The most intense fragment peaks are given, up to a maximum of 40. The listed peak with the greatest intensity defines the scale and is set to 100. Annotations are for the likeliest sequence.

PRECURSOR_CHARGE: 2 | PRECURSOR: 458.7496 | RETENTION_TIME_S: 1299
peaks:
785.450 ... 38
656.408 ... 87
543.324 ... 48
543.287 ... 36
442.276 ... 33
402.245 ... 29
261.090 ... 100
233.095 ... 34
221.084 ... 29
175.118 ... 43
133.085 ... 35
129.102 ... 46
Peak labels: 175.12 is y1 +R, 442.28 is y4 +GPL, 543.32 is y5 +T, 656.41 is y6 +I, 785.45 is y7 +E, 261.09 is b2 +ME, 233.10 is a2
Proposed peptide: MEITGPLR 99%
Modified residues: none; Precursor error: -0.2 ppm; Cleavages seen: 5 of 7; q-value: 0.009; Precursor neutral mass: 915.485 Da

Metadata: Sample conditions: material: biological traces on historical clothing; extract: SDS-PAGE single band, trypsin digest. Proteins were cut into peptides with trypsin. MS used: Orbitrap Astral.